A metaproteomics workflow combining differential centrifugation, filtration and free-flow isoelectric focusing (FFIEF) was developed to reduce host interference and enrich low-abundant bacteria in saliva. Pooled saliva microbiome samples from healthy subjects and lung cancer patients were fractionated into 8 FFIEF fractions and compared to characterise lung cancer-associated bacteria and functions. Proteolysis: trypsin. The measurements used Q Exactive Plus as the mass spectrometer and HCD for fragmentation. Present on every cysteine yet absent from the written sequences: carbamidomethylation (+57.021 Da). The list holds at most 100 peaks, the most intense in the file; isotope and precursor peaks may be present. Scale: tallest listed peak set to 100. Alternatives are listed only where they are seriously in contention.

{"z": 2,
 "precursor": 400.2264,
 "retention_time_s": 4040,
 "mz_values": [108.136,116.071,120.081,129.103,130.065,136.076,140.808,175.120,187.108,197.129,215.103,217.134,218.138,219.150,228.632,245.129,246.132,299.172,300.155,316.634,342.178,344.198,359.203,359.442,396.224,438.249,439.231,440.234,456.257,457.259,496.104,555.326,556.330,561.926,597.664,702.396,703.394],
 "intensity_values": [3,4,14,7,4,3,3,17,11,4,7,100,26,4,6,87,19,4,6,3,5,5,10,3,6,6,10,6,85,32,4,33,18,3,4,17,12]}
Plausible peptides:
#1 PFVPPSR, very strong
Modified residues: none
Precursor error: -0.7 ppm
Intensity explained: 86%
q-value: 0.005
Termini: one end was not made by the enzyme
Fragment assignments: 217.134: a2, 245.129: b2, 456.257: y4, 555.326: y5, 457.259: y4 isotope, 218.138: a2 isotope, 246.132: b2 isotope, 556.330: y5 isotope, 702.396: y6, 175.120: y1, 120.081: imm(F), 703.394: y6 isotope, 359.203: y3, 439.231: y4-NH3, 228.632: y4 2+, 438.249: y4-H2O, 440.234: y4-NH3 isotope, 344.198: b3, 342.178: y3-NH3, 197.129: int. VP